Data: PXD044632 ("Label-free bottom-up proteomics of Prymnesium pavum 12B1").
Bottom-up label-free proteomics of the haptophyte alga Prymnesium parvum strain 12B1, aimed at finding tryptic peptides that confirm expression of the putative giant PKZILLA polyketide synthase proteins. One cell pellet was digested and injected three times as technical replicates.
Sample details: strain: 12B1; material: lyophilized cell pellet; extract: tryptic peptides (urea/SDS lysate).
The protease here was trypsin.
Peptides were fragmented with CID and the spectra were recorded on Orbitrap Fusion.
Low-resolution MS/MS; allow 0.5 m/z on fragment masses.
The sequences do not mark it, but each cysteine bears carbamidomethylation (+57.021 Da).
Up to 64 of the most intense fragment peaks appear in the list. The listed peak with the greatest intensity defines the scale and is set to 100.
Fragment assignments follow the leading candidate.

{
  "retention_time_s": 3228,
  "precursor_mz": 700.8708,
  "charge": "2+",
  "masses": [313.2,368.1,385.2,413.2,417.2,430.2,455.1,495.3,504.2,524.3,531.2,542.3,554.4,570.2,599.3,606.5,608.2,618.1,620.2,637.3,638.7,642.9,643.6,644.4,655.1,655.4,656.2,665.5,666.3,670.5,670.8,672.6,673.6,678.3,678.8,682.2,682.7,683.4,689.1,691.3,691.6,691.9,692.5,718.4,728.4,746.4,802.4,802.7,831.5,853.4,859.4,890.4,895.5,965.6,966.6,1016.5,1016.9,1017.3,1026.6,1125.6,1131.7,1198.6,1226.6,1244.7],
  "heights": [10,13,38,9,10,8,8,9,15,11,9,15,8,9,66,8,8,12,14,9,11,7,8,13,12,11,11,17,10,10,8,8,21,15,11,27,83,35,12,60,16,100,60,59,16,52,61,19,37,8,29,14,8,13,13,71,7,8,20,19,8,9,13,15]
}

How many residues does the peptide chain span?
The peptide has 12 residues.

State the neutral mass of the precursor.
Computed: 1399.727 Da. Method: (m/z − 1.00728) × 2.

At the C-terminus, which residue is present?
R (arginine).

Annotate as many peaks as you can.
- b3-NH3, 368.1
- b3, 385.2
- b5, 599.3
- y6-H2O, 655.4
- precursor-H2O++, 691.9
- b6, 728.4
- y7, 802.4
- b8-H2O, 895.5
- y9, 1016.5
- b9, 1026.6
- b10, 1125.6
- y10, 1131.7
- a11, 1198.6
- b11, 1226.6
- y11, 1244.7

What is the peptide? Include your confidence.
RLDVDENAIVTR
How sure: highly likely

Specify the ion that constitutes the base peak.
m/z: 691.9 | Ion: precursor-H2O++ | Description: the whole peptide after loss of water

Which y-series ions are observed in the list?
y7, y9, y10 and y11.

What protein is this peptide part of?
Non-specific serine/threonine protein kinase (AB1Y20_014301, A0AB34IFE2), residues 31 to 42.

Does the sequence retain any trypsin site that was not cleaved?
1 altogether: after R1.